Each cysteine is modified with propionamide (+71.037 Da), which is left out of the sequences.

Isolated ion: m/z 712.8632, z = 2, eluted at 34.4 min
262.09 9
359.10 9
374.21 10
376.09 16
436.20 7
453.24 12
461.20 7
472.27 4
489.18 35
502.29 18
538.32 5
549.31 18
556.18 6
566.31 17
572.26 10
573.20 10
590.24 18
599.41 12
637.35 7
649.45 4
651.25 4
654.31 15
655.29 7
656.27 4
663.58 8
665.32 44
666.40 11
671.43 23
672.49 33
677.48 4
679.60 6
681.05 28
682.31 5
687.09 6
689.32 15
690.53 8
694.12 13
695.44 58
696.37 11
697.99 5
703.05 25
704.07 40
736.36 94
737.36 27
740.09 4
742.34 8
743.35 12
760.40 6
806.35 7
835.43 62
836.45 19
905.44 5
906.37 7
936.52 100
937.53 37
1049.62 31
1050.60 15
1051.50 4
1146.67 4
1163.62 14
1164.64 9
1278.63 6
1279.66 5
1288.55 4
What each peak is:
262.09	b2+
359.10	b3-NH3+
374.21	y4+
376.09	b3+
461.20	a4+
472.27	b4-NH3+
489.18	b4+
502.29	y5+
572.26	b5-H2O+
590.24	b5+
665.32	y6+
666.40	y6+ isotope
689.32	b6+
704.07	precursor-H2O++
736.36	y7+
737.36	y7+ isotope
742.34	b7-H2O+
743.35	b7-NH3+
760.40	b7+
835.43	y8+
836.45	y8+ isotope
905.44	b8-H2O+
906.37	b8-NH3+
936.52	y9+
937.53	y9+ isotope
1049.62	y10+
1050.60	y10+ isotope
1051.50	b9+
1146.67	y11-NH3+
1163.62	y11+
1164.64	y11+ isotope
1278.63	b12+
1279.66	b12+ isotope
Call: M[+15.9949]NNLTVAYQGGIK
Posterior probability: 0.99
Mass error: -0.8 ppm
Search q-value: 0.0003
Residues the ladder does not order: M1-N2, G10-I12

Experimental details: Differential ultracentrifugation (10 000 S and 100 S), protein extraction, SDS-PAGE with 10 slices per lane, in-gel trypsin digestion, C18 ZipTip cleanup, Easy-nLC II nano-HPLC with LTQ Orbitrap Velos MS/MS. Sample conditions: run type: fraction series; organism: Methanosaeta and Candidatus Velamenicoccus archaeovorus (enrichment culture); material: cells; medium: methanogenic medium with limonene as carbon source; extract: 10 000 S pellet (10kS cells); fraction: gel slice 10. Digestion: trypsin. Measured on LTQ Orbitrap Velos (CID). The fragment scans are low resolution (about ±0.5 m/z).